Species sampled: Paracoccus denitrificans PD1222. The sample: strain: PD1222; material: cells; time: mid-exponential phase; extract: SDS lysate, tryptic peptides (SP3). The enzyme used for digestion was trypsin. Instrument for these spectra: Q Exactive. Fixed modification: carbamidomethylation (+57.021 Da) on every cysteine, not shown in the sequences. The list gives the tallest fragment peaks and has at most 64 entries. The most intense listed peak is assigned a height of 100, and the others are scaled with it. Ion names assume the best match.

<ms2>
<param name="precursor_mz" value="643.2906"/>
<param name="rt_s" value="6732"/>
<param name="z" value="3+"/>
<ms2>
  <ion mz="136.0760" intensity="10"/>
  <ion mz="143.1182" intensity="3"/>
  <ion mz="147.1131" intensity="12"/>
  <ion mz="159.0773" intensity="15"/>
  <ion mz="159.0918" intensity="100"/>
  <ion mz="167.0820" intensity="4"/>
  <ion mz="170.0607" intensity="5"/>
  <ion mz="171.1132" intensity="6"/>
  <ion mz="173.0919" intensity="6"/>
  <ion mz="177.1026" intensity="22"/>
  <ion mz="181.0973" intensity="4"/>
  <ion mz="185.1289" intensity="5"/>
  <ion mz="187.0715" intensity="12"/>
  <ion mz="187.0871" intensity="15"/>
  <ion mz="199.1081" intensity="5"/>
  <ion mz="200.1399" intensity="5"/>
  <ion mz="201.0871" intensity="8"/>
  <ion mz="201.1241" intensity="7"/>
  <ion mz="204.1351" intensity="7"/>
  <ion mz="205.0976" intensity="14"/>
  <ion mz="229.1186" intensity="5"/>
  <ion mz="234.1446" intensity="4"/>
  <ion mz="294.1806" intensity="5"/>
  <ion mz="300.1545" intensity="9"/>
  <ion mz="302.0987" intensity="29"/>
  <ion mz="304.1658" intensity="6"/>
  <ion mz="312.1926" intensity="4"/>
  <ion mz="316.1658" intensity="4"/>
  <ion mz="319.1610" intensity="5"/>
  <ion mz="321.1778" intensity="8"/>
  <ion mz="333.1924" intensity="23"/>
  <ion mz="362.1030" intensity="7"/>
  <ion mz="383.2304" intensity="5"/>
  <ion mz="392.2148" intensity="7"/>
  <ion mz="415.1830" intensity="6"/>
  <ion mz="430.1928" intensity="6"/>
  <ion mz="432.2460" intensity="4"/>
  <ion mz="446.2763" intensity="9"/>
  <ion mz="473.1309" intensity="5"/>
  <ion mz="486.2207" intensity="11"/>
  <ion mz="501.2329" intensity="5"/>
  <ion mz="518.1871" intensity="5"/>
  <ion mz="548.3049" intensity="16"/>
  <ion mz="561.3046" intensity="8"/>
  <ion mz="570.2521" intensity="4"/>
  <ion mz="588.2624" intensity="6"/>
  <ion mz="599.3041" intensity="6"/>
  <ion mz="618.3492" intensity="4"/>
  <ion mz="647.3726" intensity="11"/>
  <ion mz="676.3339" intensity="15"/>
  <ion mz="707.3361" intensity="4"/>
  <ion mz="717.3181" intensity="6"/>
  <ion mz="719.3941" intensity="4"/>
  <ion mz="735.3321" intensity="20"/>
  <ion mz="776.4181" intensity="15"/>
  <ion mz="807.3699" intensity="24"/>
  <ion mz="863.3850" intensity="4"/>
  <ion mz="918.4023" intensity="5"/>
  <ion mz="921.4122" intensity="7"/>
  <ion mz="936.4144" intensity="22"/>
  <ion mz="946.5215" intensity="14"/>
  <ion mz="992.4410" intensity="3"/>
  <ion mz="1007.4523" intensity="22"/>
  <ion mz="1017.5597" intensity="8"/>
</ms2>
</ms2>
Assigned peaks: 147.11: y1 | 333.19: y2 | 446.28: y3 | 561.30: y4 | 676.33: y5 | 807.37: y6 | 936.41: y7 | 1007.45: y8 | 200.14: b2 | 430.19: b4 | 501.23: b5 | 588.26: b6 | 735.33: b7 | 921.41: b8 | 992.44: b9 | 316.17: y2-NH3 | 918.40: y7-H2O | 570.25: b6-H2O | 717.32: b7-H2O | 707.34: a7 | 159.08: internal AS | 173.09: internal AE-CO | 187.07: internal DA | 201.09: internal AE | 201.12: internal DL-CO | 229.12: internal DL | 302.10: internal DDA | 362.10: internal MDD | 159.09: imm. W
Peptide candidates:
  AKDDASFWAEMDDLWK (0.99)
Modifications: none; Monoisotopic mass: 1926.8458 Da; Intensity explained: 60%; Backbone bonds with an ion: 13 of 15; Protein: Tryptophan synthase beta chain (trpB, A1B8L3); Organism: Paracoccus denitrificans; Measured neutral mass: 1926.850 Da; Residues whose order the peaks leave open: A1-K2